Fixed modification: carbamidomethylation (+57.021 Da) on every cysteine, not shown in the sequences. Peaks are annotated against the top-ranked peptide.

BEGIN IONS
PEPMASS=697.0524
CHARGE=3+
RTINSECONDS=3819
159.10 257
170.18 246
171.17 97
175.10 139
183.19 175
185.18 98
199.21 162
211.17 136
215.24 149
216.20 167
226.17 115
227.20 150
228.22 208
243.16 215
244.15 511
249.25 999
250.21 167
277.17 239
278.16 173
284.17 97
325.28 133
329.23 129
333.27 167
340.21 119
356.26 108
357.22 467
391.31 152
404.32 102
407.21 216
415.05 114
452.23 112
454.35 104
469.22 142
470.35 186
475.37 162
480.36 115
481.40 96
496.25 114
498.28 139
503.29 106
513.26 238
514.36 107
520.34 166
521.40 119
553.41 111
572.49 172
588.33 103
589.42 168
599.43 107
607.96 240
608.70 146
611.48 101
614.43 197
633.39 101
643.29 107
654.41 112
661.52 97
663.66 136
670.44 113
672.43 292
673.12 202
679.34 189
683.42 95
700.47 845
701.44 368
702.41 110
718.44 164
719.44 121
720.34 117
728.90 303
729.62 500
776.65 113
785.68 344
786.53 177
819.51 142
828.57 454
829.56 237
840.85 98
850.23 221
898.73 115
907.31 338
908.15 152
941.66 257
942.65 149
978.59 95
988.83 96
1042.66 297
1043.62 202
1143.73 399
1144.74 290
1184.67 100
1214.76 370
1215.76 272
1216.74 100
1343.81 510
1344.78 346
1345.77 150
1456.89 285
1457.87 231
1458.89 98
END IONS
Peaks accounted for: y1 +R (175.10) | y5 (700.47) | y6 +K (828.57) | y6++ (415.05) | y7 +I (941.66) | y8 +T (1042.66) | y9 +T (1143.73) | y9++ (572.49) | y10 +A (1214.76) | y10++ (607.96) | y11 +E (1343.81) | y11++ (672.43) | y12 +I (1456.89) | y12++ (728.90) | y13++ +I (785.68) | y14++ +E (850.23) | y15++ +N (907.31) | y16++ +Y (988.83) | b2 +LY (277.17) | b3 +N (391.31) | b4 +E (520.34) | b5 +I (633.39) | y5-NH3 (683.42) | b4-NH3 (503.29) | a2 (249.25) | a6 (718.44) | imm. W (159.10) | y5 M+1 (701.44) | y6 M+1 (829.56) | y7 M+1 (942.65) | y8 M+1 (1043.62) | y9 M+1 (1144.74) | y10 M+1 (1215.76) | y11 M+1 (1344.78) | y12 M+1 (1457.87)
Peptide matches:
  LYNEIIEATTIKPWLER [99%]
Elemental formula: C97H153N23O28 | Calculated mass: 2088.1255 Da | Precursor mass error: +4.7 ppm | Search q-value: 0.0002 | Taxon: Trypanosoma brucei

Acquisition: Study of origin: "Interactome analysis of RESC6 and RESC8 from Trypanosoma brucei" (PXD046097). The biological source of the sample is Trypanosoma brucei. Sample details: strain: procyclic form 29-13; material: mitochondrial extract; extract: streptavidin pulldown of biotinylated proteins; genotype: RESC6-TurboID, RESC14 RNAi. The sample was digested using trypsin. Which instrument and fragmentation? Orbitrap Fusion Lumos and HCD. Fragments were measured at unit resolution, so match them within 0.5 m/z.